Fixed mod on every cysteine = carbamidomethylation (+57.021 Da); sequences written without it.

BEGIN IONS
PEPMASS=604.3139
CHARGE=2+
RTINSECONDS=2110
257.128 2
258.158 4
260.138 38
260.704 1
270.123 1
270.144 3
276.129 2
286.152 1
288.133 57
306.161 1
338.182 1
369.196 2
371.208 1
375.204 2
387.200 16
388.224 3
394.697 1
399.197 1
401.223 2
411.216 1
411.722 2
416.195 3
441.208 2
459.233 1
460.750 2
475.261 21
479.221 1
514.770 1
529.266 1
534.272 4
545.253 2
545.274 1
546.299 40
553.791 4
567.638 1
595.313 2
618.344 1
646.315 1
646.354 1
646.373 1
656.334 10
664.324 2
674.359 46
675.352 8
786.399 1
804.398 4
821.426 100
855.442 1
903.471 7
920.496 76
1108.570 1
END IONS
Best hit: TWVFQASNVR, probability 99%
Modifications: none; Calculated mass: 1206.6146 Da; Mass error: -1.1 ppm; Explained intensity: 89%; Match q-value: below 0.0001; Protein's organism: Caulobacter vibrioides
Fragment annotation:
internal-WV-28: 258.16
a2: 260.14
b2-18: 270.12
internal-WV: 286.15
b2: 288.13
b3-18: 369.20
y3-17: 371.21
internal-VFQ: 375.20
b3: 387.20
y3: 388.22
y7(2+): 411.22
y8(2+): 460.75
y4: 475.26
y5-17: 529.27
b4: 534.27
y9-17(2+): 545.27
y5: 546.30
y9(2+): 553.79
prec-18(2+): 595.31
y6: 674.36
y7-17: 804.40
y7: 821.43
y8-17: 903.47
y8: 920.50

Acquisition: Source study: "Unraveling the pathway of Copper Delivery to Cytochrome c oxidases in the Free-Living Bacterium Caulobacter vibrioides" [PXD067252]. The sample derives from Caulobacter vibrioides NA1000. Sample conditions: strain: NA1000; material: whole cells. Digestion protease: trypsin. Source instrument: timsTOF Pro.